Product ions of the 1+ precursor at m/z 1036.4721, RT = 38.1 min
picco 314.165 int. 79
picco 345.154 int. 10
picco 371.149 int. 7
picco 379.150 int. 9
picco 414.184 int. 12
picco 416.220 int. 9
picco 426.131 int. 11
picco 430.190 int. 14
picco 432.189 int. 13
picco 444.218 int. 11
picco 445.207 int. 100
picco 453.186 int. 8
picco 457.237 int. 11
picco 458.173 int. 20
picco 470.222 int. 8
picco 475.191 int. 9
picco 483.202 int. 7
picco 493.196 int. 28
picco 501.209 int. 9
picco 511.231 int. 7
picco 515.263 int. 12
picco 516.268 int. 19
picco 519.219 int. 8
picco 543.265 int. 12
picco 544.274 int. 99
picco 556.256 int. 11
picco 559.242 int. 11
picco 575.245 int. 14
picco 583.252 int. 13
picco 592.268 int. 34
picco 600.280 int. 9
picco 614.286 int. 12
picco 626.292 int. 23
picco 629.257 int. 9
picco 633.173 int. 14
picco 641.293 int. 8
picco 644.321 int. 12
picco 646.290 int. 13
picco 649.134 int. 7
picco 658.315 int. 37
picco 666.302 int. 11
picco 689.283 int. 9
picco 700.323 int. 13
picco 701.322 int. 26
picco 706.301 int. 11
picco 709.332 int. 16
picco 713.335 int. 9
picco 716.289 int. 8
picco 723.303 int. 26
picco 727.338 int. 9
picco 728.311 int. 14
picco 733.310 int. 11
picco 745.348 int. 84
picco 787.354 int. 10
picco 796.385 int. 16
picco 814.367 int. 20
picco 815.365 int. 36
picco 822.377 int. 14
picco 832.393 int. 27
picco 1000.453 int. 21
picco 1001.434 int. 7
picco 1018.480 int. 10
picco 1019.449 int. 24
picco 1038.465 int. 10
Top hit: DVVMVNSSW 99%
Formula: C45H69N11O15S
Calculated monoisotopic mass: 1035.4695 Da
Bonds covered: 7 of 8
Precursor neutral mass: 1035.465 Da
Order not fixed by the main ion series: D1-V2
Fragment matches:
picco 314.165 int. 79 [b3]
picco 345.154 int. 10 [int(MVN)]
picco 371.149 int. 7 [?]
picco 379.150 int. 9 [y3]
picco 414.184 int. 12 [?]
picco 416.220 int. 9 [?]
picco 426.131 int. 11 [?]
picco 430.190 int. 14 [?]
picco 432.189 int. 13 [int(MVNS)]
picco 444.218 int. 11 [int(VMVN)]
picco 445.207 int. 100 [b4]
picco 453.186 int. 8 [?]
picco 457.237 int. 11 [?]
picco 458.173 int. 20 [?]
picco 470.222 int. 8 [?]
picco 475.191 int. 9 [y4-18]
picco 483.202 int. 7 [?]
picco 493.196 int. 28 [y4]
picco 501.209 int. 9 [?]
picco 511.231 int. 7 [?]
picco 515.263 int. 12 [?]
picco 516.268 int. 19 [?]
picco 519.219 int. 8 [?]
picco 543.265 int. 12 [?]
picco 544.274 int. 99 [b5]
picco 556.256 int. 11 [?]
picco 559.242 int. 11 [?]
picco 575.245 int. 14 [y5-17]
picco 583.252 int. 13 [?]
picco 592.268 int. 34 [y5]
picco 600.280 int. 9 [?]
picco 614.286 int. 12 [?]
picco 626.292 int. 23 [?]
picco 629.257 int. 9 [?]
picco 633.173 int. 14 [?]
picco 641.293 int. 8 [b6-17]
picco 644.321 int. 12 [?]
picco 646.290 int. 13 [?]
picco 649.134 int. 7 [?]
picco 658.315 int. 37 [b6]
picco 666.302 int. 11 [?]
picco 689.283 int. 9 [?]
picco 700.323 int. 13 [?]
picco 701.322 int. 26 [?]
picco 706.301 int. 11 [?]
picco 709.332 int. 16 [?]
picco 713.335 int. 9 [?]
picco 716.289 int. 8 [?]
picco 723.303 int. 26 [y6]
picco 727.338 int. 9 [b7-18]
picco 728.311 int. 14 [b7-17]
picco 733.310 int. 11 [?]
picco 745.348 int. 84 [b7]
picco 787.354 int. 10 [?]
picco 796.385 int. 16 [?]
picco 814.367 int. 20 [b8-18]
picco 815.365 int. 36 [b8-17]
picco 822.377 int. 14 [y7]
picco 832.393 int. 27 [b8]
picco 1000.453 int. 21 [?]
picco 1001.434 int. 7 [?]
picco 1018.480 int. 10 [?]
picco 1019.449 int. 24 [p-17]
picco 1038.465 int. 10 [?]

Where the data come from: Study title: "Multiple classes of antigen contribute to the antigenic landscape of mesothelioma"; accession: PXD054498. The sample originates from Homo sapiens. Sample conditions: material: pleural effusion cells; clinical group: epithelioid malignant pleural mesothelioma; extract: HLA class I peptides (W6/32 immunoprecipitation). The experiment did not involve protease digestion of the sample. Instrument for these spectra: Bruker Daltonics timsTOF series.